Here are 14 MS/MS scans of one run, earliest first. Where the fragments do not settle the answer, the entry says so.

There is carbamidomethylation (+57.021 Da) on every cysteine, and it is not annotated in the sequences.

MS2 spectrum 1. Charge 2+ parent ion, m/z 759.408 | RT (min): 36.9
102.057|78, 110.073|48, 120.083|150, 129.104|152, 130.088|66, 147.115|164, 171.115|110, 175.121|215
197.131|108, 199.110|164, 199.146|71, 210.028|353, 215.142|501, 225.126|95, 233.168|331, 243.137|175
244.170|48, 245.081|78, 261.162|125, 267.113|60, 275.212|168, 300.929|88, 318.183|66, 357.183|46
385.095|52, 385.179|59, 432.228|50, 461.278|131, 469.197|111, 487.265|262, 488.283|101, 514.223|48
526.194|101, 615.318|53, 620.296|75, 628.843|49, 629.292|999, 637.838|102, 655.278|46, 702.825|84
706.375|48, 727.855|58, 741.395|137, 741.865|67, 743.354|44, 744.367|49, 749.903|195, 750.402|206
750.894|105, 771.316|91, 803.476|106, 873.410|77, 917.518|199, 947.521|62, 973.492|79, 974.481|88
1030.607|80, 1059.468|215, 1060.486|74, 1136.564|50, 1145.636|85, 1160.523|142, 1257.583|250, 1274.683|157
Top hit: EIEDLNTQIADKK as its M+1 isotope, probability 0.99
Mods: none | Formula: C64H109N17O25 | Taxon: Carnobacterium divergens | Precursor neutral mass: 1516.801 Da (M+1 peak)
Peak annotations: 215.142 is a2, 750.402 is parent-17^2, 917.518 is y8, 749.903 is parent-18^2, 243.137 is b2, 275.212 is y2, 147.115 is y1, 1274.683 is y11, 129.104 is y1-18, 461.278 is y4, 469.197 is b4-18, 803.476 is y7, 637.838 is y11^2, 225.126 is b2-18, 1145.636 is y10, 1030.607 is y9, 102.057 is a1, 130.088 is y1-17, 628.843 is y11-18^2

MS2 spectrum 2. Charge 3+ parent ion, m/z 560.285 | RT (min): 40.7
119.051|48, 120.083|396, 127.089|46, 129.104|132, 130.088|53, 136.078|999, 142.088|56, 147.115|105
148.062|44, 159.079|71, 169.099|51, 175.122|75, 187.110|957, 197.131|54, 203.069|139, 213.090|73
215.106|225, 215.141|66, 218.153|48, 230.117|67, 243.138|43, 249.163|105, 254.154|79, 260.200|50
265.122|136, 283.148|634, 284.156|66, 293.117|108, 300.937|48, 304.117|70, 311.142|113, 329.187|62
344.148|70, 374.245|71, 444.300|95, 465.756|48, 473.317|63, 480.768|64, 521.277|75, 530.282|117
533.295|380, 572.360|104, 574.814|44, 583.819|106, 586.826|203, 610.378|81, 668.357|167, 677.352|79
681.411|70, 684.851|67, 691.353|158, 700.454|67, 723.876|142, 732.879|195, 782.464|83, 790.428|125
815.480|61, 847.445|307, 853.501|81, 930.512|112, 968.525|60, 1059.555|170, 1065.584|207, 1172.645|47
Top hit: YFSDTPDATAHVNLK, probability 0.99
Mods: none | Formula: C75H111N19O25 | Taxon: Carnobacterium divergens | Precursor neutral mass: 1677.833 Da
Peak annotations: 136.078 is imm. Y, 283.148 is a2, 120.083 is imm. F, 533.295 is y10^2, 1065.584 is y10, 203.069 is SD internal, 129.104 is y1-18, 311.142 is b2, 583.819 is y11^2, 147.115 is y1, 782.464 is y7, 610.378 is y5, 853.501 is y8, 213.090 is PD internal, 374.245 is y3, 304.117 is SDT internal, 681.411 is y6, 684.851 is y13^2, 473.317 is y4, 968.525 is y9, 130.088 is y1-17, 260.200 is y2, 574.814 is y11-18^2

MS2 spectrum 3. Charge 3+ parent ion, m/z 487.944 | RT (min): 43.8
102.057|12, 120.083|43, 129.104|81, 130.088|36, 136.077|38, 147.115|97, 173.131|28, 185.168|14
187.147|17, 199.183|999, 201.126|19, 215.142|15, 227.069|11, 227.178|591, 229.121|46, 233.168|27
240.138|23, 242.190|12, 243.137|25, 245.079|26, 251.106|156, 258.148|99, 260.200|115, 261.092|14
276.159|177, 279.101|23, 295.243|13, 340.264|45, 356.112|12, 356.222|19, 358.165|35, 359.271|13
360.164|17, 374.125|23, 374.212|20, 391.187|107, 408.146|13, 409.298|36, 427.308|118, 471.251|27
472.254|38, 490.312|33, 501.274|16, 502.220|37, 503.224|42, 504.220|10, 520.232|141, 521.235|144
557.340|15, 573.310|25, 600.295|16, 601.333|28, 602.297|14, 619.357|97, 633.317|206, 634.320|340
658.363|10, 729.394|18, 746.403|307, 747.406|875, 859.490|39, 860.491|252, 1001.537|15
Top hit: IFSLN(+0.98)SNKPLAEK, probability 0.50 / IFSLNSN(+0.98)KPLAEK, probability 0.25
Positional isomers that this scan does not fully resolve.
Precursor neutral mass: 1460.810 Da
Peak annotations, assuming the first: 276.159 is y2, 258.148 is y2-18, 147.115 is y1, 129.104 is y1-18, 120.083 is imm. F, 130.088 is y1-17, 601.333 is y11^2, 233.168 is a2, 501.274 is y9^2, 557.340 is y5, 1001.537 is y9, 102.057 is imm. E, 658.363 is b12^2

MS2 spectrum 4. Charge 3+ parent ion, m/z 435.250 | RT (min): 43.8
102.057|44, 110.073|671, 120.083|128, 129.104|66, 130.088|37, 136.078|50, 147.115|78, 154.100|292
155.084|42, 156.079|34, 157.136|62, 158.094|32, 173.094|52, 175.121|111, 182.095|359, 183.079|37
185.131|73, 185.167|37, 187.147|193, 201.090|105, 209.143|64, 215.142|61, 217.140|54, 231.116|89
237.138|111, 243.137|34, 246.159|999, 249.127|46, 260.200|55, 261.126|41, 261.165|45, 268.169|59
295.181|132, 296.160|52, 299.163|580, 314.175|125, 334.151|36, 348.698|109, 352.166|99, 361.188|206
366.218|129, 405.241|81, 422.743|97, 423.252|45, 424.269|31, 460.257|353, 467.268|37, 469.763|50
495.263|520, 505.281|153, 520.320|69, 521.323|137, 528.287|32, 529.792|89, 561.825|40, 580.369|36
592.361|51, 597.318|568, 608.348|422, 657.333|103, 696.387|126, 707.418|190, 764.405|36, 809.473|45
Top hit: not identified
Precursor neutral mass: 1302.728 Da

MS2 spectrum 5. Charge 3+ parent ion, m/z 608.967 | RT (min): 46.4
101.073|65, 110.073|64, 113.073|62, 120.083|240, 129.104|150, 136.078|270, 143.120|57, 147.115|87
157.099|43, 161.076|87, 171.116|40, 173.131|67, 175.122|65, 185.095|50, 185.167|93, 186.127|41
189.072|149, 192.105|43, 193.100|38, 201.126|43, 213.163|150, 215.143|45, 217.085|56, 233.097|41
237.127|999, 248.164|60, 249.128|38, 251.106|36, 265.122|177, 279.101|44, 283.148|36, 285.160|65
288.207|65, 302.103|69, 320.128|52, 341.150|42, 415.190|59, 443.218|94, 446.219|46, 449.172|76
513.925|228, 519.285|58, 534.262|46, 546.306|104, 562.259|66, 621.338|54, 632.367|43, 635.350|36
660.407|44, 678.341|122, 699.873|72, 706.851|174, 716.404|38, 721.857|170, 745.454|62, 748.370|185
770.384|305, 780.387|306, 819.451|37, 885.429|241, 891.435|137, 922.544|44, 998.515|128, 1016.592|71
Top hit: TYFGDEIIHSDGSLNR as its M+1 isotope, probability 0.99
Mods: none | Formula: C79H118N22O28 | Taxon: Carnobacterium divergens | Precursor neutral mass: 1823.879 Da (M+1 peak)
Peak annotations: 237.127 is a2, 780.387 is y14^2, 136.078 is imm. Y, 885.429 is y8, 120.083 is imm. F, 748.370 is y7, 265.122 is b2, 706.851 is y13^2, 998.515 is y9, 678.341 is y12^2, 546.306 is y5, 443.218 is y8^2, 449.172 is FGDE internal, 302.103 is GDE internal, 173.131 is SL-28 internal, 175.122 is y1, 110.073 is imm. H, 415.190 is GDEI internal, 320.128 is FGD internal, 201.126 is SL internal

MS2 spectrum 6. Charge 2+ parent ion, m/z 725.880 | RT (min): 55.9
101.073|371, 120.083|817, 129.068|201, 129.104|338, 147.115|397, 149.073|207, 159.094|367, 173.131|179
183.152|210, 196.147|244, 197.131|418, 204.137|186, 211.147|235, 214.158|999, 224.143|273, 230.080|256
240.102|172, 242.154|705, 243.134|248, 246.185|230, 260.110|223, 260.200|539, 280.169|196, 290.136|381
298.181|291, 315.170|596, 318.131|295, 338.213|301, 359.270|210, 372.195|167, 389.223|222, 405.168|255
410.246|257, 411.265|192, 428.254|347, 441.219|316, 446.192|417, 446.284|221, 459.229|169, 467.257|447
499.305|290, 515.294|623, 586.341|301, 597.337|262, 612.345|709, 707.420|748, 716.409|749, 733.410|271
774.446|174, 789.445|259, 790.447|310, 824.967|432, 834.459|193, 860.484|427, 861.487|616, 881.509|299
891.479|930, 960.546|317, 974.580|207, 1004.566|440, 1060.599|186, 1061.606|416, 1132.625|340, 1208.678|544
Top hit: WMQLGTFSPINR as its M+1 isotope, probability 0.99
Mods: none | Formula: C66H100N18O17S | Taxon: Carnobacterium divergens | Precursor neutral mass: 1449.745 Da (M+1 peak)
Peak annotations: 891.479 is y8, 120.083 is imm. F, 1004.566 is y9, 446.192 is b3, 290.136 is a2, 101.073 is imm. Q, 159.094 is imm. W, 1132.625 is y10, 586.341 is y5, 318.131 is b2, 298.181 is SPI internal, 499.305 is y4, 733.410 is y6, 280.169 is SPI-18 internal, 834.459 is y7

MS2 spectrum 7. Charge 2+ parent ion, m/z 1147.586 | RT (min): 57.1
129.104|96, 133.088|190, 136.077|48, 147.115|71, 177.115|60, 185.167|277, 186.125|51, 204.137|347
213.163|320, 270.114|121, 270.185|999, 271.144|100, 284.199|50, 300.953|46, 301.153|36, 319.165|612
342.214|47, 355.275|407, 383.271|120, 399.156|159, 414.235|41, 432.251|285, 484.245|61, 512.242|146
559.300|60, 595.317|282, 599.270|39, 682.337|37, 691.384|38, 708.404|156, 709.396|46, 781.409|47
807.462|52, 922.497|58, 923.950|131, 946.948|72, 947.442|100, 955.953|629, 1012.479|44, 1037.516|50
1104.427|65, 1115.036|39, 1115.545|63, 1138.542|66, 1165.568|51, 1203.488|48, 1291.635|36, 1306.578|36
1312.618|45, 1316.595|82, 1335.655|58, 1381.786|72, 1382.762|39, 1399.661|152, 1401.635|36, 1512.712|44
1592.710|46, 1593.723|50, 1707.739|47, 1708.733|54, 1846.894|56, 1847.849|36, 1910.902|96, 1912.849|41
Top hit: VIGLPGDEISM(+15.99)QDDVLYLN(+0.98)GK as its M+1 isotope, probability 0.55
Precursor neutral mass: 2293.157 Da (M+1 peak)
Peak annotations: 270.185 is b3, 955.953 is y17^2, 319.165 is y3, 355.275 is a4, 204.137 is y2, 213.163 is b2, 432.251 is y4, 595.317 is y5, 185.167 is a2, 399.156 is PGDE internal, 708.404 is y6, 1399.661 is y12, 512.242 is PGDEI internal, 923.950 is y17-64^2, 270.114 is PGD internal, 383.271 is b4, 947.442 is y17-17^2, 1910.902 is y17, 129.104 is y1-18, 946.948 is y17-18^2, 147.115 is y1, 922.497 is y8, 1335.655 is y12-64, 1846.894 is y17-64, 807.462 is y7, 186.125 is y2-18, 1037.516 is y9, 284.199 is IGL internal, 136.077 is imm. Y, 781.409 is b8, 1312.618 is y11, 1012.479 is y18^2, 691.384 is y6-17, 301.153 is y3-18

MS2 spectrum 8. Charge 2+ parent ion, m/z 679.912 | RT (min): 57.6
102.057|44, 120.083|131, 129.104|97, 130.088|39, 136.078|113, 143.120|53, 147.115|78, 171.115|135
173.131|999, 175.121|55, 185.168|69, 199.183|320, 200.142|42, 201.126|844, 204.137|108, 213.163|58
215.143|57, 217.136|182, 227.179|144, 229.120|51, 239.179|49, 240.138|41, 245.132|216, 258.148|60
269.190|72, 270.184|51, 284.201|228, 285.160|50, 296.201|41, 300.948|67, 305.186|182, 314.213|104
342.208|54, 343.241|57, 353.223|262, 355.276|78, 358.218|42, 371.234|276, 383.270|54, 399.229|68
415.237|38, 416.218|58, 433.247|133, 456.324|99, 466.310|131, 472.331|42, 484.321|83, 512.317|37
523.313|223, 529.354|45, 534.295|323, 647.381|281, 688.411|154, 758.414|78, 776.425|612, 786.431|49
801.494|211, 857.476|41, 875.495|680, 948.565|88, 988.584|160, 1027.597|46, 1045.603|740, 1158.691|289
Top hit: SIIGLVELTQTGK, probability 0.99
Mods: none | Formula: C60H107N15O20 | Precursor neutral mass: 1357.809 Da
Peak annotations: 173.131 is a2, 201.126 is b2, 1045.603 is y10, 875.495 is y8, 776.425 is y7, 534.295 is y5, 199.183 is II-28 internal, 1158.691 is y11, 647.381 is y6, 371.234 is b4, 353.223 is b4-18, 284.201 is IIG internal, 305.186 is y3, 988.584 is y9, 227.179 is II internal, 171.115 is IG internal, 433.247 is y4, 466.310 is b5-18, 204.137 is y2, 314.213 is b3, 456.324 is a5, 129.104 is y1-18, 484.321 is b5, 147.115 is y1, 758.414 is y7-18, 185.168 is LV-28 internal, 399.229 is GLVE internal, 213.163 is LV internal, 416.218 is y4-17, 215.143 is LT internal, 343.241 is a4, 342.208 is LVE internal, 383.270 is IGLV internal, 143.120 is IG-28 internal, 229.120 is VE internal, 270.184 is GLV internal, 1027.597 is y10-18, 102.057 is imm. E, 296.201 is b3-18, 130.088 is y1-17, 415.237 is y4-18

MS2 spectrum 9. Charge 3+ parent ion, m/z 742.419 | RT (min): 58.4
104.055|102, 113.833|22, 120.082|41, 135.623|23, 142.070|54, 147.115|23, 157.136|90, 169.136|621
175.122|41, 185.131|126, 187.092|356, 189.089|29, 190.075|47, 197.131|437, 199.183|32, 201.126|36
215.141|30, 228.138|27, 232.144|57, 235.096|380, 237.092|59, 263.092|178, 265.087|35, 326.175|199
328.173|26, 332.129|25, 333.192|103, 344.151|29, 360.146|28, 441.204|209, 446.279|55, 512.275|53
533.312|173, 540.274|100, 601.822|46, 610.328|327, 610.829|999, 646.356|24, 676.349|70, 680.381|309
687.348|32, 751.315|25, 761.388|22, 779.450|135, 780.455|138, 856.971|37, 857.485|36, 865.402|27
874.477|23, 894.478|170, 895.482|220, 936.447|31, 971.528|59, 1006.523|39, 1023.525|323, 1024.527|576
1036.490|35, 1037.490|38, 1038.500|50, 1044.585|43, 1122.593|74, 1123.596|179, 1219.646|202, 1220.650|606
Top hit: ALVTQNIAQEIGIIDIDRDK, probability 0.85
Mods: none | Formula: C96H165N27O33 | Taxon: Carnobacterium divergens | Precursor neutral mass: 2224.235 Da
Peak annotations: 610.328 is b6-17, 185.131 is b2, 157.136 is a2, 971.528 is y17^2, 1044.585 is y9, 856.971 is y15^2, 646.356 is y5, 874.477 is y7, 147.115 is y1, 761.388 is y6

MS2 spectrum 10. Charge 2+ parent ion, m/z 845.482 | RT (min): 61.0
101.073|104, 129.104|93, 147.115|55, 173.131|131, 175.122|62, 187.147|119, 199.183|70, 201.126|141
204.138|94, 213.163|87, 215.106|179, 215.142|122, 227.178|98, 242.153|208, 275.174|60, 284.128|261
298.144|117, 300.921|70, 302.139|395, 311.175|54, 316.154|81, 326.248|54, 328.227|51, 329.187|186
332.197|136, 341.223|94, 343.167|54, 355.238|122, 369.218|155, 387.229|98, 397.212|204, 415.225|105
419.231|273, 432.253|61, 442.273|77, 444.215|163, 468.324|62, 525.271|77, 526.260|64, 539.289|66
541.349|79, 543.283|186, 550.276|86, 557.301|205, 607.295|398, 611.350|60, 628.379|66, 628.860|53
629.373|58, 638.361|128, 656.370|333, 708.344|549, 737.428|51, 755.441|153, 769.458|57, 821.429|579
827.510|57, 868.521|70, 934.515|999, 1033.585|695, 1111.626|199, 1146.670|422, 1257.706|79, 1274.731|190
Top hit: VDSLQLVIITGMSGAGK as its M+1 isotope, probability 0.99
Mods: none | Formula: C73H129N19O24S | Precursor neutral mass: 1688.949 Da (M+1 peak)
Peak annotations: 934.515 is y10, 1033.585 is y11, 821.429 is y9, 708.344 is y8, 1146.670 is y12, 607.295 is y7, 302.139 is b3, 656.370 is b6, 419.231 is y5, 284.128 is b3-18, 242.153 is LQ internal, 397.212 is b4-18, 1274.731 is y13, 543.283 is b5, 329.187 is SLQ internal, 215.106 is b2, 444.215 is DSLQ internal, 755.441 is b7, 201.126 is SL internal, 332.197 is y4, 173.131 is SL-28 internal, 638.361 is b6-18, 215.142 is IT internal, 355.238 is LQL internal, 187.147 is IT-28 internal, 298.144 is DSL-18 internal, 415.225 is b4, 101.073 is imm. Q, 227.178 is II internal, 387.229 is a4, 204.138 is y2, 341.223 is QLV internal, 129.104 is y1-18, 213.163 is LV internal, 550.276 is y6, 316.154 is DSL internal, 1257.706 is y13-17, 442.273 is SLQL internal, 525.271 is b5-18, 199.183 is II-28 internal, 868.521 is b8, 628.379 is a6, 526.260 is b5-17, 275.174 is y3, 147.115 is y1, 311.175 is SLQ-18 internal, 326.248 is LVI internal, 628.860 is y13-18^2, 328.227 is IIT internal, 737.428 is b7-18

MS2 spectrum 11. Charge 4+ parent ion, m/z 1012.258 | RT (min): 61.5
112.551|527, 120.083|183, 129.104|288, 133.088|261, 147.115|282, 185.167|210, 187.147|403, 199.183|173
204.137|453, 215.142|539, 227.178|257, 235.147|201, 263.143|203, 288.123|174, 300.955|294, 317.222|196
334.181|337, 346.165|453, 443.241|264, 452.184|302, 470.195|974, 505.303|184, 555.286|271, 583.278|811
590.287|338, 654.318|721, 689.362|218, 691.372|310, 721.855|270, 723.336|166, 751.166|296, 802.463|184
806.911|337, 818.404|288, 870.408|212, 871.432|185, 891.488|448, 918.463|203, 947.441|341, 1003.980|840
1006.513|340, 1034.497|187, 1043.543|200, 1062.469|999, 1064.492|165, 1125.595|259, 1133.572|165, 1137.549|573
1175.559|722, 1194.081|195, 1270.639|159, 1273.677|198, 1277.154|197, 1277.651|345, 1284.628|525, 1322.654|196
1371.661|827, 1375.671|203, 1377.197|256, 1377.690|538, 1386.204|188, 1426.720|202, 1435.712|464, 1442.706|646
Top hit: ITSEQLQELPEHEFYYHEIIGLTVIDEEENELGK as its M+1 isotope, probability 0.85
Mods: none | Formula: C181H274N42O63 | Taxon: Carnobacterium divergens | Precursor neutral mass: 4045.003 Da (M+1 peak)
Peak annotations: 1062.469 is y9, 1175.559 is y10, 1137.549 is b18^2, 215.142 is b2, 1377.690 is b23-17^2, 1435.712 is b24^2, 204.137 is y2, 187.147 is a2, 1277.651 is y32^3, 947.441 is y8, 818.404 is y7, 129.104 is y1-18, 147.115 is y1, 1377.197 is b23-18^2, 689.362 is y6, 1375.671 is y12, 1426.720 is b24-18^2, 317.222 is y3, 1194.081 is b19^2, 1386.204 is b23^2, 120.083 is imm. F, 1064.492 is b17-17^2, 1270.639 is b21-17^2

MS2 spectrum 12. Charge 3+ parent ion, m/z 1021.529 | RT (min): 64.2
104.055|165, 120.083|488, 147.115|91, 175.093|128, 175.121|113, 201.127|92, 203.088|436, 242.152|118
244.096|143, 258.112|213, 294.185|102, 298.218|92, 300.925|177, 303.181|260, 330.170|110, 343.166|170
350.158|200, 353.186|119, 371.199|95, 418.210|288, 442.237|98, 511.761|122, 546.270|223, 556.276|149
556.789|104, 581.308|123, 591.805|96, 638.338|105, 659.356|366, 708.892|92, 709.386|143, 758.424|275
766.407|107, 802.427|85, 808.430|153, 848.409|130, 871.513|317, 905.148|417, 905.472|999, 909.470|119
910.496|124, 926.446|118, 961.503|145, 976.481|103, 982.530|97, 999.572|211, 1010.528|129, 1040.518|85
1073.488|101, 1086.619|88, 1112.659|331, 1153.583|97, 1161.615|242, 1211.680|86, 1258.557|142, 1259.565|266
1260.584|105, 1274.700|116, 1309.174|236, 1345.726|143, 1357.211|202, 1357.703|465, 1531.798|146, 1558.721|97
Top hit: MAFPPVTQDAVTMAAN(+0.98)AALSLLDDVDKEK, probability 0.80 / MAFPPVTQDAVTMAANAALSLLDDVDKEK as its M+1 isotope, probability 0.05
Deamidation and a 13C precursor both add about 1 Da.
Taxon: Carnobacterium divergens | Precursor neutral mass: 3061.565 Da
Peak annotations, assuming the first: 120.083 is imm. F, 1357.703 is y26^2 13C, 203.088 is b2, 1161.615 is y10, 258.112 is AAN(+0.98) internal, 1357.211 is y26^2, 350.158 is b3, 104.055 is imm. M, 1531.798 is y14, 961.503 is y8, 1345.726 is y12, 848.409 is y7, 175.093 is a2, 581.308 is y10^2, 1274.700 is y11, 766.407 is y14^2, 294.185 is PPV internal, 371.199 is N(+0.98)AAL internal, 708.892 is y13^2, 147.115 is y1

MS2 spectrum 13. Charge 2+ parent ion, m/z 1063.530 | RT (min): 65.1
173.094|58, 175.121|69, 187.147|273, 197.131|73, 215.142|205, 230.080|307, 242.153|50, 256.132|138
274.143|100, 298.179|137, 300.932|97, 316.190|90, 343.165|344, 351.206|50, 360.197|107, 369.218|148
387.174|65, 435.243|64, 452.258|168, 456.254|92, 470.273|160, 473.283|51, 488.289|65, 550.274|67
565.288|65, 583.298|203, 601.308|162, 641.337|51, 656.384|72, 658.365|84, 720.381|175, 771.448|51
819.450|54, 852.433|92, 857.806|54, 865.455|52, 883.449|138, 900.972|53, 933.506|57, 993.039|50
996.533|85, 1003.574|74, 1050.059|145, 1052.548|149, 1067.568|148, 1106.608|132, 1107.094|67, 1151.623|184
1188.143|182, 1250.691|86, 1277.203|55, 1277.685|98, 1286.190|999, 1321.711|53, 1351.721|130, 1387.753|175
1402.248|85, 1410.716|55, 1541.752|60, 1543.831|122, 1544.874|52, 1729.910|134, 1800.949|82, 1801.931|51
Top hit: DNLLQMDDIALYGLDIM(+15.99)R as its M+1 isotope, probability 0.90 / DNLLQ(+0.98)MDDIALYGLDIM(+15.99)R, probability 0.10
Deamidation and a 13C precursor both add about 1 Da.
Mods: oxidation on M17 | Formula: C91H149N23O31S2 | Taxon: Carnobacterium divergens | Precursor neutral mass: 2125.045 Da (M+1 peak)
Peak annotations, assuming the first: 343.165 is b3, 230.080 is b2, 720.381 is y6, 1067.568 is y9, 883.449 is y7, 1277.685 is y11-18, 456.254 is b4, 996.533 is y8, 1003.574 is y9-64, 656.384 is y6-64, 175.121 is y1, 550.274 is y4, 435.243 is y3, 1541.752 is y13, 1410.716 is y12, 819.450 is y7-64

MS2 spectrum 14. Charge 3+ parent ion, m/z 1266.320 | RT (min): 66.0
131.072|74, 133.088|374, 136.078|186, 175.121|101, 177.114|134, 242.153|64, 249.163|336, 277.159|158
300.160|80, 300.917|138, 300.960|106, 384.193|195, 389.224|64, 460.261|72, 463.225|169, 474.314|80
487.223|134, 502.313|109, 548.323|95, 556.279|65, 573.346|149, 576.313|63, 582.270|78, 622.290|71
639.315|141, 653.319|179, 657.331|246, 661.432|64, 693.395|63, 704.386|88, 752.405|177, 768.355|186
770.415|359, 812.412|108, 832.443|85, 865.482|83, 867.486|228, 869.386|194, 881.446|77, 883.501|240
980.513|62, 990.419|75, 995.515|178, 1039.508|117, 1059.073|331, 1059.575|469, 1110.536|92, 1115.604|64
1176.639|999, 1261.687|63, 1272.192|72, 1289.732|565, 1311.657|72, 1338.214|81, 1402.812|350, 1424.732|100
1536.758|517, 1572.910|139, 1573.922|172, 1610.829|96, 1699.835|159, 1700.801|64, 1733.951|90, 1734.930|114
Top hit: YIEGISDDDIMALEIPTGQPLVYELNEDLSVSKK as its M+2 isotope, probability 0.65 / YIEGISDDDIMALEIPTGQ(+0.98)PLVYELNEDLSVSKK as its M+1 isotope, probability 0.20
Deamidation and a 13C precursor both add about 1 Da.
Taxon: Carnobacterium divergens | Precursor neutral mass: 3795.938 Da (M+2 peak)
Peak annotations, assuming the first: 1059.575 is y19^2 13C, 249.163 is a2, 1059.073 is y19^2, 867.486 is y15^2, 136.078 is imm. Y, 463.225 is b4, 277.159 is b2, 1424.732 is y12, 1733.951 is y15, 990.419 is b9-18, 1272.192 is y23^2, 1115.604 is y20^2, 661.432 is y6, 1261.687 is y11, 576.313 is b5

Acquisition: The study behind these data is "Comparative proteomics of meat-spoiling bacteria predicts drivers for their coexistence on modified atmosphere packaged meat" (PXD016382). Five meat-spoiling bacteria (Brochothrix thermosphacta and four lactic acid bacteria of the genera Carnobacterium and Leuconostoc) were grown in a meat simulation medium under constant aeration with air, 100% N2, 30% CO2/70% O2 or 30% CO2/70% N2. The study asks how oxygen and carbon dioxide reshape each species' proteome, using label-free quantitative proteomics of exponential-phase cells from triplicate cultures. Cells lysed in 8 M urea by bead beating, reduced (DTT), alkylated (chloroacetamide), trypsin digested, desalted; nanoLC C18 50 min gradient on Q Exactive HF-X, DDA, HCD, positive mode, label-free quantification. Sample details: material: bacterial cells; medium: meat simulation medium; time: exponential growth phase. For digestion, trypsin was used. Measured on Q Exactive HF-X (HCD).